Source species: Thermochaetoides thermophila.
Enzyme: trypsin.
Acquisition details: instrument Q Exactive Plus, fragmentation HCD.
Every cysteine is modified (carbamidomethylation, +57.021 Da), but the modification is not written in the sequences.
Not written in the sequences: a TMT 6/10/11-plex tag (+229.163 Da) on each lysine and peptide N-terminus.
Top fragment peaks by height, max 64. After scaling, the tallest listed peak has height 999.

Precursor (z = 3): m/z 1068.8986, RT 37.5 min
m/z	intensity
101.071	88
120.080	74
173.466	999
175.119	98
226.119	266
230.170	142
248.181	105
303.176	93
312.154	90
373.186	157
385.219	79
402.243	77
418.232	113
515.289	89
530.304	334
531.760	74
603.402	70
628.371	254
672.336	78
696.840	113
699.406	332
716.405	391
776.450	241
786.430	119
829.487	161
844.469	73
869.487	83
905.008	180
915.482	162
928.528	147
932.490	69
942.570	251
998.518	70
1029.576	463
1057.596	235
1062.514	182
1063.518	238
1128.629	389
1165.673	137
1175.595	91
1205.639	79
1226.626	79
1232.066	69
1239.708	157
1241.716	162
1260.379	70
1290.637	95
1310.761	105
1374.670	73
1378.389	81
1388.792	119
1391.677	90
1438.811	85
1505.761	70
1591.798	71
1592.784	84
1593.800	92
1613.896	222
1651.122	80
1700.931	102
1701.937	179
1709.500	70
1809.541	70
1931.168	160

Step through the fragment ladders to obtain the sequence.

The neutral mass is 3203.674 Da for the 3+ precursor at m/z 1068.8986.

y series, read from the C-terminus, beginning at water plus a proton (19.018):
y1 175.119: +156.101 = R
y(n) 303.176: +128.057 = a gap that fits Q, or A + G (order open)
y(n) 402.243: +99.067 = V
y(n) 530.304: +128.061 = a gap that fits Q, or A + G (order open)
y(n) 716.405: +186.101 = a gap that fits S + V (order open)
y(n) 829.487: +113.082 = L/I
y(n) 942.570: +113.083 = L/I
y(n) 1057.596: +115.026 = D
y(n) 1128.629: +71.033 = A
y(n) 1241.716: +113.087 = L/I
y(n) 1388.792: +147.076 = F
y(n) 1613.896: +225.104 = a gap that fits P + Q (order open)
y(n) 1700.931: +87.035 = S
Delta mass, final y ion to intact peptide (MH+): 1503.75 = an unresolved gap

b series, reading in from the N-terminus, initial value a proton (1.007):
b2 418.232: +417.225 = a gap that fits G + M, or S + T, after taking off the terminal +229.16 (order open)
b3 515.289: +97.057 = P
b4 628.371: +113.082 = L/I
b5 699.406: +71.035 = A
b6 786.430: +87.024 = S
b7 915.482: +129.052 = E
b8 1062.514: +147.032 = M(+15.99)
b9 1175.595: +113.081 = L/I
b10 1290.637: +115.042 = D
b11 1391.677: +101.040 = T
b13 1591.798: +200.121 = a gap that fits L/I + S, or T + V (order open)

Joining the ladders at b 1391.677 and y 1700.931: 113.08 = L/I

The steps fix {417.225}PLASEM[Oxidation]LDTLS{225.104}FLADLL{186.101}{128.061}V{128.057}R, where a mass stands for residues that they leave open. L stands for leucine or isoleucine, which have the same mass.

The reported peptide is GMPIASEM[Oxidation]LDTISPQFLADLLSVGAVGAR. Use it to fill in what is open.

Gap 417.225 -> [TMT6plex]-GM (417.225)
Gap 225.104 -> PQ (225.111)
Gap 186.101 -> SV (186.100)
Gap 128.061 -> GA (128.059)
Gap 128.057 -> GA (128.059)
Calculated mass 3203.677 Da; observed 3203.674 Da.

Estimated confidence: 0.99
Ions assigned:
m/z 101.071: imm Q
m/z 120.080: imm F
m/z 175.119: y1
m/z 226.119: int PQ
m/z 230.170: cleaved tag
m/z 303.176: y3
m/z 373.186: int PQF
m/z 385.219: y4-NH3
m/z 402.243: y4
m/z 418.232: b2
m/z 515.289: b3
m/z 530.304: y6
m/z 628.371: b4
m/z 672.336: int PQFLAD
m/z 699.406: b5
m/z 716.405: y8
m/z 786.430: b6
m/z 829.487: y9
m/z 915.482: b7
m/z 942.570: y10
m/z 998.518: b8-CH4SO
m/z 1057.596: y11
m/z 1062.514: b8
m/z 1063.518: b8 13C
m/z 1128.629: y12
m/z 1175.595: b9
m/z 1226.626: b10-CH4SO
m/z 1241.716: y13
m/z 1290.637: b10
m/z 1388.792: y14
m/z 1391.677: b11
m/z 1591.798: b13
m/z 1613.896: y16
m/z 1700.931: y17
m/z 1701.937: y17 13C